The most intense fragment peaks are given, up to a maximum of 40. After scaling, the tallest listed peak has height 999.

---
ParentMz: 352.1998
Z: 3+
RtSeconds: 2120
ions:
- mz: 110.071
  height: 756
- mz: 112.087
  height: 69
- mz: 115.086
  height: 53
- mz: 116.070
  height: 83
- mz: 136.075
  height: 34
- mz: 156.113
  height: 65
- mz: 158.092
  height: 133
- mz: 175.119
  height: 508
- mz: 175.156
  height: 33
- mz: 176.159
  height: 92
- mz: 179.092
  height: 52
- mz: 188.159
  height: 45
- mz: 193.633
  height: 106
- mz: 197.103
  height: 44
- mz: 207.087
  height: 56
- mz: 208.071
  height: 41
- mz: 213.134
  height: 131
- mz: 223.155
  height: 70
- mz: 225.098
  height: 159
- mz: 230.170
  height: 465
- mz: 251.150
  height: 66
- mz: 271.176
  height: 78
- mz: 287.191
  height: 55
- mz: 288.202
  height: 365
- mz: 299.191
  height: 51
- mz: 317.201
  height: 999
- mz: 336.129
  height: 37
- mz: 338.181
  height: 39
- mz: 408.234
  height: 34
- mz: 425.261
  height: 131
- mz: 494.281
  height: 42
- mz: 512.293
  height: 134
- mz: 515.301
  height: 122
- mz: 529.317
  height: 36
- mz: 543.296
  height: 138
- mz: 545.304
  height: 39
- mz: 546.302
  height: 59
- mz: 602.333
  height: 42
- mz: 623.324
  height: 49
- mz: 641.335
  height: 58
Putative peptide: (+229.16)-SPESHLR (99%)
Modified residues: a TMT 6/10/11-plex tag on the N-terminus; Elemental formula: C42[13C]4H76N13[15N]O14; Error: +0.5 ppm; Explained intensity: 83%; Bonds covered: 6 of 6; Protein match: Regulator of nonsense transcripts 2 (UPF2, Q9HAU5); Location: 717-723; Species: Homo sapiens; Measured neutral mass: 1053.578 Da; Stretches of unproven order: none
Peak annotations: y1 = 175.119 | y2 = 288.202 | y3 = 425.261 | y3++ = 213.134 | y4 = 512.293 | y5 = 641.335 | b1 = 317.201 | b3 = 543.296 | y1-NH3 = 158.092 | y2-NH3 = 271.176 | y3-NH3 = 408.234 | y4-H2O = 494.281 | y5-H2O = 623.324 | a3 = 515.301 | internal SH-CO = 197.103 | internal SH-H2O = 207.087 | internal HL-CO = 223.155 | internal SH = 225.098 | internal HL = 251.150 | internal SHL = 338.181 | immonium H = 110.071 | immonium R-NH3 = 112.087 | cleaved tag = 230.170

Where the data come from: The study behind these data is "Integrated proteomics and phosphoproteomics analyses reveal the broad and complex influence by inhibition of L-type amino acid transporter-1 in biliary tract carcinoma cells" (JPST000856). The sample is from Homo sapiens. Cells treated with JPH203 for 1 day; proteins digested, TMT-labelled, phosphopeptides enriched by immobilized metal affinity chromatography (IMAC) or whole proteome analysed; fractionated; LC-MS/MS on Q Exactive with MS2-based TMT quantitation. Recorded for this sample: strain: KKU-100; material: biliary tract cancer cells; extract: whole proteome. The digestion used trypsin. Acquisition instrument: Q Exactive.